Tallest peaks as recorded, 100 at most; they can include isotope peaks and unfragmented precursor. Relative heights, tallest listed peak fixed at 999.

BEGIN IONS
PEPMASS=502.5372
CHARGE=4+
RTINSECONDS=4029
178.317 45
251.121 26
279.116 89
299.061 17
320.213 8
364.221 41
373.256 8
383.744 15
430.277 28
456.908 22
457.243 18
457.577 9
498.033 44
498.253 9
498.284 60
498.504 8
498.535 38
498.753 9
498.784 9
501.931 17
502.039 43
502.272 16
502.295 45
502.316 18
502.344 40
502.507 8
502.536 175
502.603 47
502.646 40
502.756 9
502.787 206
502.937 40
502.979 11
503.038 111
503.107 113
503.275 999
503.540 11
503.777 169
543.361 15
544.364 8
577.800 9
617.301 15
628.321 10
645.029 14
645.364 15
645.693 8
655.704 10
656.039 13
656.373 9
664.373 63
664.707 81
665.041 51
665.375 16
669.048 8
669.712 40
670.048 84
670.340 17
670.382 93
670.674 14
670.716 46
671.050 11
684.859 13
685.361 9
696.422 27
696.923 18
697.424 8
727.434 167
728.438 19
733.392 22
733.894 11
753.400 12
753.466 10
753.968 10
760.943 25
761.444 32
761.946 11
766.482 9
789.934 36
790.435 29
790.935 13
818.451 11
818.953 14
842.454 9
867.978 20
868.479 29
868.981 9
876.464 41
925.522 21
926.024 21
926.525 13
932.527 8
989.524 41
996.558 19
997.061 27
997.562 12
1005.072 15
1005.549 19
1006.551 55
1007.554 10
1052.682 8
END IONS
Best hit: QKVGLLPTVVTTHEDITR - 99%
Molecular formula: C88H151N25O28
Error: +1.8 ppm
Precursor neutral mass: 2006.120 Da
Order not shown by the fragments: Q1-K2, T11-H13, I16-T17
Interpreted peaks:
b6^2 320.213
c3 373.256
c4 430.277
y12^3 456.908
y12^3+i 457.243
y12^3+2i 457.577
p-H2O^4 498.033
p-NH3^4 498.284
p-NH3^4+i 498.535
p-NH3^4+2i 498.784
p^4 502.536
c5 543.361
c5+i 544.364
z10^2 577.800
z5 617.301
z11^2 628.321
p^3 669.712
p^3+i 670.048
p^3+2i 670.382
p^3+3i 670.716
y12^2 684.859
y12^2+i 685.361
c13^2 696.422
c13^2+i 696.923
c13^2+2i 697.424
z13^2 733.392
z13^2+i 733.894
c14^2 760.943
c14^2+i 761.444
c14^2+2i 761.946
z14^2 789.934
z14^2+i 790.435
z14^2+2i 790.935
c15^2 818.451
c15^2+i 818.953
z16^2 867.978
z16^2+i 868.479
z16^2+2i 868.981
c17^2 925.522
c17^2+i 926.024
c17^2+2i 926.525
c10 1052.682

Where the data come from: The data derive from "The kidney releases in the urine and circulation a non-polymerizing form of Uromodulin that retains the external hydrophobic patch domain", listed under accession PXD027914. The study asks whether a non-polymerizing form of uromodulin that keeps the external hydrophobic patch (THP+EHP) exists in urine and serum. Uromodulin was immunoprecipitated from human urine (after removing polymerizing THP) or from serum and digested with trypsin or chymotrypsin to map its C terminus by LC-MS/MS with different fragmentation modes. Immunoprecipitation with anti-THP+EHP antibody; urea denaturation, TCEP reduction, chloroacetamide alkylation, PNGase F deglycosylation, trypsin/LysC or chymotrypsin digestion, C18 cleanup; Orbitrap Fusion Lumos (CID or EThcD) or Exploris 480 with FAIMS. Sample conditions: organism: Homo sapiens; method: Orbitrap Fusion Lumos, trypsin digest, EThcD. Protease for the digest: trypsin. Fragmentation used: EThcD.